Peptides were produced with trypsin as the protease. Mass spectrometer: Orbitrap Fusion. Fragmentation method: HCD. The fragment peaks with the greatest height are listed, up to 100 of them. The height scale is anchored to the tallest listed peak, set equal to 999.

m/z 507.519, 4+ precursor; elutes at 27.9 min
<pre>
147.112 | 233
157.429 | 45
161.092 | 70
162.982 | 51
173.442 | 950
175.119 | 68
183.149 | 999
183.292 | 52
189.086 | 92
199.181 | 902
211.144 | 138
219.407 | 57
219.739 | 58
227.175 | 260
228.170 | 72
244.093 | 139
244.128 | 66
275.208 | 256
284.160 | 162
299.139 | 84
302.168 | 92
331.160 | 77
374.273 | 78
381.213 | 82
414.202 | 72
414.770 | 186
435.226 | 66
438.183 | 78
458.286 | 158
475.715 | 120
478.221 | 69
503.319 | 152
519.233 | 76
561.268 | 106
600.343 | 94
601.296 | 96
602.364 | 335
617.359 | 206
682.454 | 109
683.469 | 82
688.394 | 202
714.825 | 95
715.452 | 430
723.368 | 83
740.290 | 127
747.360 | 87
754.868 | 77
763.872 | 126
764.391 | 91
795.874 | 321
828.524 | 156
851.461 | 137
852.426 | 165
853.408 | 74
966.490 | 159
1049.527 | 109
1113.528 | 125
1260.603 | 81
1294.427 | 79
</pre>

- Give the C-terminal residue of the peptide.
  It is lysine (K).

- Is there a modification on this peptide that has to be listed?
  Yes, oxidation on M9.

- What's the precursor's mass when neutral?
  Mass (neutral) 2026.047 Da, computed as (m/z − 1.00728) × 4.

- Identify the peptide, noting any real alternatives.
  ILPISDKFM[+15.9949]DYANEVKK
Estimated confidence: 99%
Other possibilities: none

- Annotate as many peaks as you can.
  y1 147.11
a2 199.18
b2 227.18
y2 275.21
int. SDK 331.16
y3 374.27
y4 503.32
y5-NH3 600.34
y5 617.36
y6 688.39
y13-CH4SO^2+ 763.87
y13^2+ 795.87
y7 851.46
y14^2+ 852.43
y8 966.49
y9-CH4SO 1049.53
y9 1113.53
y10 1260.60

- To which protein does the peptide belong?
  Threonine--tRNA ligase (thrS, Q189B8), residues 542 to 558.